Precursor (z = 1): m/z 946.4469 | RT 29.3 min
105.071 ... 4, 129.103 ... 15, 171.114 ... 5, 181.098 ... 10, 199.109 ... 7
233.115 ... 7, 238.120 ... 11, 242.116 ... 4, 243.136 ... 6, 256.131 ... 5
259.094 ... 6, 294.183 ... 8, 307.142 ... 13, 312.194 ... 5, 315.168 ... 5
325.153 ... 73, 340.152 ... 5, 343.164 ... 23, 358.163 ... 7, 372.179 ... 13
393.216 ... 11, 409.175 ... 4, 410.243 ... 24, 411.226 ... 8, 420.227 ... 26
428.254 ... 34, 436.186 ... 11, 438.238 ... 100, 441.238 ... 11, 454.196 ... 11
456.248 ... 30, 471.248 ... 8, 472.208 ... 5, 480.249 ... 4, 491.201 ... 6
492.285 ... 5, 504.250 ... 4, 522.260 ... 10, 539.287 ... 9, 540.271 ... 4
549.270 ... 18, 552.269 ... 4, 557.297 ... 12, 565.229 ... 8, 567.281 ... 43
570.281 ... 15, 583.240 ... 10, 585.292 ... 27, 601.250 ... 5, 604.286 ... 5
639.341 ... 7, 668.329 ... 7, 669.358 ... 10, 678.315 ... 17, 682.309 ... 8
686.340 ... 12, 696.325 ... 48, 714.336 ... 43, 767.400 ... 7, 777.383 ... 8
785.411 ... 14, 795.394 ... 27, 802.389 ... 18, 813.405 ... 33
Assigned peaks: [(171.114, "internal PT-CO"), (181.098, "internal PT-H2O"), (199.109, "internal PT"), (233.115, "y(2)"), (238.120, "internal GPT-H2O"), (242.116, "b(3)"), (243.136, "internal IE"), (256.131, "internal GPT"), (259.094, "internal EE"), (294.183, "internal PTI-H2O"), (312.194, "internal PTI"), (315.168, "a(4)"), (325.153, "b(4)-H2O"), (340.152, "internal EEV-H2O"), (343.164, "b(4)"), (358.163, "internal EEV"), (372.179, "internal IEE"), (428.254, "a(5)"), (438.238, "b(5)-H2O"), (441.238, "internal PTIE"), (456.248, "b(5)"), (471.248, "internal IEEV"), (491.201, "y(4)"), (557.297, "a(6)"), (567.281, "b(6)-H2O"), (570.281, "internal PTIEE"), (585.292, "b(6)"), (604.286, "y(5)"), (686.340, "a(7)"), (696.325, "b(7)-H2O"), (714.336, "b(7)"), (785.411, "a(8)"), (795.394, "b(8)-H2O"), (802.389, "y(7)"), (813.405, "b(8)")]
Leading candidate: SGPTIEEVD
Confidence: 99%
Formula: C39H63N9O18
Calculated monoisotopic mass: 945.4291 Da
Cleavages seen: 7 of 8
Measured neutral mass: 945.440 Da
Stretches of unproven order: S1-G2

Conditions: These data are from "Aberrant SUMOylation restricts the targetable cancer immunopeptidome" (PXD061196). The origin of the sample is Homo sapiens. Experimental condition: strain: Karpas-1106P; material: cells (cell line); health: primary mediastinal large B-cell lymphoma; extract: HLA class-I bound peptides (W6/32 immunopurification). Which protease was used? None; the peptides were measured undigested. Instrument: Q Exactive (fragmentation by HCD).